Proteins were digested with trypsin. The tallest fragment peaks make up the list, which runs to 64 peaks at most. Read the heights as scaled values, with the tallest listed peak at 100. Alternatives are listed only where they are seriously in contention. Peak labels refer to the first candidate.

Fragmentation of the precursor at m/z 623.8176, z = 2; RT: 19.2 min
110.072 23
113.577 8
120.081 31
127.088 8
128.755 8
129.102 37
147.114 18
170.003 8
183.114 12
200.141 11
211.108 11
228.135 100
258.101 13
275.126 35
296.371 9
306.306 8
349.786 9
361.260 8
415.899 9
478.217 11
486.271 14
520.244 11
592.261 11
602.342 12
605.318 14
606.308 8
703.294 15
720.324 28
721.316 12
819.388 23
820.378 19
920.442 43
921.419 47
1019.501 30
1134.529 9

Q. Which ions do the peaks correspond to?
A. y1-H2O 129.10, y1 147.11, a2 200.14, b2-NH3 211.11, b2 228.14, y4 478.22, y5 592.26, y6-NH3 703.29, y6 720.32, y7 819.39, y8 920.44, y9 1019.50

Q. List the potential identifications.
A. INVTVQNSEDK 99%

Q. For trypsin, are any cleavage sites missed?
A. Zero missed sites.

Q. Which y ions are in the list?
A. y1, y4, y5, y6, y7, y8 and y9.

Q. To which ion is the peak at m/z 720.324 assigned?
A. m/z: 720.324 | Ion: y6 | Description: the last 6 residues (QNSEDK), charge 1+